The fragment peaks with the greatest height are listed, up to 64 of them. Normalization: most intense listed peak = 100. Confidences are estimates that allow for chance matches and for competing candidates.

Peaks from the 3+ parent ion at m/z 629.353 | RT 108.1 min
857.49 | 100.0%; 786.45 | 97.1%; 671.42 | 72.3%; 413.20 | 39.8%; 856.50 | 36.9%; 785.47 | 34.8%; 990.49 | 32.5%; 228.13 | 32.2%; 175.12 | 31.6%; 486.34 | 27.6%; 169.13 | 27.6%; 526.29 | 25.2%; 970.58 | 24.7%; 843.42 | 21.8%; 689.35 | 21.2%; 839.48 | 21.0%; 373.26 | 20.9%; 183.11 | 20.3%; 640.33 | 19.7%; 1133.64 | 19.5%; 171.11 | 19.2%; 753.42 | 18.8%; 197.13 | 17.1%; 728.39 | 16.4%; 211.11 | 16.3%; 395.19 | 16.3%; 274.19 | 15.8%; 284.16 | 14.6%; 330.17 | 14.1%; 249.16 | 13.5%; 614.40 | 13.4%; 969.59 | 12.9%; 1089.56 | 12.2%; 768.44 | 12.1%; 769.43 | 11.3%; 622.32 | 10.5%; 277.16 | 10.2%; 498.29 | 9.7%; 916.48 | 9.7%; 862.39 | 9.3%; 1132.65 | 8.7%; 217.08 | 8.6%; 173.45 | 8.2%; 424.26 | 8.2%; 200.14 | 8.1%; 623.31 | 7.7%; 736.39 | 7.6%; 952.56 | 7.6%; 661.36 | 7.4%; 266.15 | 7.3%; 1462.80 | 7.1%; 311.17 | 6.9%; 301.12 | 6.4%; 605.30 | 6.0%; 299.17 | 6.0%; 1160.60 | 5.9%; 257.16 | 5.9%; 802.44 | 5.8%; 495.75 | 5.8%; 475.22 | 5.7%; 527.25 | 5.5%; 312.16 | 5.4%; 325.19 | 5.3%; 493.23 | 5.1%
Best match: LNPVSEIYLAN(+0.98)GQLVVR
Posterior probability: 0.95
Modified residues: deamidation on N11
Chemical formula: C85H140N22O26
Calculated mass: 1885.0309 Da
Share of listed intensity explained: 71%
Bond coverage: 14 of 16
Source protein: MORN repeat protein (HMPREF0397_1393, D5RDV8)
Observed mass: 1885.037 Da
Peak labels: {"y1": 175.12, "y2": 274.19, "y3": 373.26, "y4": 486.34, "y5": 614.40, "y6": 671.42, "y7": 786.45, "y8": 857.49, "y9": 970.58, "y10": 1133.64, "y13": 1462.80, "b2": 228.13, "b3": 325.19, "b4": 424.26, "b6": 640.33, "b7": 753.42, "b8": 916.48, "y2-NH3": 257.16, "y7-NH3": 769.43, "b2-NH3": 211.11, "b6-H2O": 622.32, "b6-NH3": 623.31, "b7-NH3": 736.39, "a2": 200.14, "internal PV-CO": 169.13, "internal PV": 197.13, "internal SE": 217.08, "internal IY-CO": 249.16, "internal PVS-H2O": 266.15, "internal IY": 277.16, "internal PVS": 284.16, "internal GQL": 299.17, "internal N(+0.98)GQ": 301.12, "internal NPV": 311.17, "internal SEI-H2O": 312.16, "internal SEI": 330.17, "internal PVSE": 413.20, "internal SEIY": 493.23, "internal PVSEI": 526.29, "internal PVSEIY": 689.35}

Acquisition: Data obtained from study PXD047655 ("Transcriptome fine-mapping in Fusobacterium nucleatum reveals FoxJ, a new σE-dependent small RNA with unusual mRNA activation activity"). organism=Fusobacterium nucleatum subsp. nucleatum ATCC 23726. Sample conditions: strain: ATCC 23726; material: cells; genome: NZ_CP028109.1. The peptides result from digestion with trypsin. MS/MS on Orbitrap Fusion, fragmentation by HCD.